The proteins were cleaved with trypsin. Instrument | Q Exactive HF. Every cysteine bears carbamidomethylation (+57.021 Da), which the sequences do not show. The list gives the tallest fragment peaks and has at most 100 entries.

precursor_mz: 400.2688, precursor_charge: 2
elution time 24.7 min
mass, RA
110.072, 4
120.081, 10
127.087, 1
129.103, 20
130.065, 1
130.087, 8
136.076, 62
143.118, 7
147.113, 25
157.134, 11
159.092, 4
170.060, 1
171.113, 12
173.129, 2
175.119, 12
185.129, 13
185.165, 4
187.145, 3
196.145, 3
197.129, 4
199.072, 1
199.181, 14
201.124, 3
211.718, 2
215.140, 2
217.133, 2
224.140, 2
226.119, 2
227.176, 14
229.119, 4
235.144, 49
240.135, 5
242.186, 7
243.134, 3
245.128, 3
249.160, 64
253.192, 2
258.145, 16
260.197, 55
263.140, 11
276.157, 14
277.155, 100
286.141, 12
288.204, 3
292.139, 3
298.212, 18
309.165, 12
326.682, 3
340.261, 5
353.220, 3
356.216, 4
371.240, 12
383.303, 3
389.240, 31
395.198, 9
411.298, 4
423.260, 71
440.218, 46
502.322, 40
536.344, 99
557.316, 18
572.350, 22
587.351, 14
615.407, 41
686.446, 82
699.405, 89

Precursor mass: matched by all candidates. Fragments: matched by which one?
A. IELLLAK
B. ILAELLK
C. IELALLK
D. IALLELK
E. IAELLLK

D
b and y ions with a match: 4 for A, 6 for B, 5 for C, 9 for D and 5 for E.

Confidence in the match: 99%
Fragment matches: 129.103 (y1-H2O); 130.087 (y1-NH3); 147.113 (y1); 157.134 (a2); 185.129 (b2); 242.186 (y2-H2O); 260.197 (y2); 298.212 (b3); 356.216 (int LLE); 383.303 (a4); 389.240 (y3); 411.298 (b4); 502.322 (y4); 615.407 (y5); 686.446 (y6)